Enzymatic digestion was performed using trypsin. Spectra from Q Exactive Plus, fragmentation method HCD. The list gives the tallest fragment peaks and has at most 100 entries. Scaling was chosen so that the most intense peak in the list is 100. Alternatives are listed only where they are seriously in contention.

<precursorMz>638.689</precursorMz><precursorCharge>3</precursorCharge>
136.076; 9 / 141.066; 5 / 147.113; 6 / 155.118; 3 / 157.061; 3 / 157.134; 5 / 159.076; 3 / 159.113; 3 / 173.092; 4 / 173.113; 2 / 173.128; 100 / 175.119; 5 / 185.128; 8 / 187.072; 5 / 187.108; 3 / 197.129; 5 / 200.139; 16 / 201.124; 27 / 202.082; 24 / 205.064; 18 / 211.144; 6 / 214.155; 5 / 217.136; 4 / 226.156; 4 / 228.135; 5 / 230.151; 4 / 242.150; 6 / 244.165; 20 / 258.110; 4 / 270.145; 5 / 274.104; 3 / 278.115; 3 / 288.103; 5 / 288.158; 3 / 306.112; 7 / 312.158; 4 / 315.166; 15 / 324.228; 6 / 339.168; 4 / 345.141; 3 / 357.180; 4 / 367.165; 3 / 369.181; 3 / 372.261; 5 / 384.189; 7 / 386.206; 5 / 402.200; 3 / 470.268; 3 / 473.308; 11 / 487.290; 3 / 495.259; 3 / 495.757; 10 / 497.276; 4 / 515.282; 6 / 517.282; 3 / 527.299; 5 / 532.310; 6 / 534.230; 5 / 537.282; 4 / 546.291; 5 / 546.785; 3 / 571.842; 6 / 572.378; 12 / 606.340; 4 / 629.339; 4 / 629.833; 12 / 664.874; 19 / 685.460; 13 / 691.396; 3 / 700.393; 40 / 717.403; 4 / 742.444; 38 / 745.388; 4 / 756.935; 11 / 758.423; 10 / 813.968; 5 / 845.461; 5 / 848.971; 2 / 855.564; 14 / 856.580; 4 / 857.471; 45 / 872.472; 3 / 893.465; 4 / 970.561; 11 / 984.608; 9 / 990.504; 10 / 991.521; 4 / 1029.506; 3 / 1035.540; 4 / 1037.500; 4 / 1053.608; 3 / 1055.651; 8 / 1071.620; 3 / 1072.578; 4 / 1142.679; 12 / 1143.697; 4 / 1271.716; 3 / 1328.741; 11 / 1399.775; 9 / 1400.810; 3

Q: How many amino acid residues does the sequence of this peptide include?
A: Length: 19 residues.

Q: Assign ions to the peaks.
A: 141.066 SA-H2O internal; 147.113 y1; 157.134 IA-CO internal; 159.076 SA internal; 173.128 a2; 185.128 IA internal; 187.072 GE internal; 200.139 NI-CO internal; 201.124 b2; 202.082 SN internal; 226.156 y2-H2O; 228.135 NI internal; 230.151 TK internal; 242.150 IAG internal; 244.165 y2; 258.110 AGE internal; 270.145 b3-H2O; 274.104 GES internal; 288.158 b3; 315.166 LSN internal; 345.141 AGES internal; 372.261 y3; 384.189 b4-H2O; 386.206 SNIA internal; 402.200 b4; 473.308 y4; 487.290 a5; 497.276 b5-H2O; 515.282 b5; 571.842 y11++; 572.378 y5; 664.874 y13++; 685.460 y6; 700.393 y14++; 756.935 y15++; 855.564 y8; 857.471 y17++; 984.608 y9; 1055.651 y10; 1142.679 y11; 1271.716 y12; 1328.741 y13; 1399.775 y14

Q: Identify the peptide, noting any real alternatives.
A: SLSNIAGESAEGLLVTKPK (99%)

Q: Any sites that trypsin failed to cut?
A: None.

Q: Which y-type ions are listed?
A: y1, y2, y3, y4, y5, y6, y8, y9, y10, y11, y12, y13, y14, y15 and y17.

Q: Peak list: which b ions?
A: b2, b3, b4 and b5.

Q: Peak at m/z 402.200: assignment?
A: The identity of the m/z 402.200 peak is b4: the first 4 residues (SLSN), charge 1+.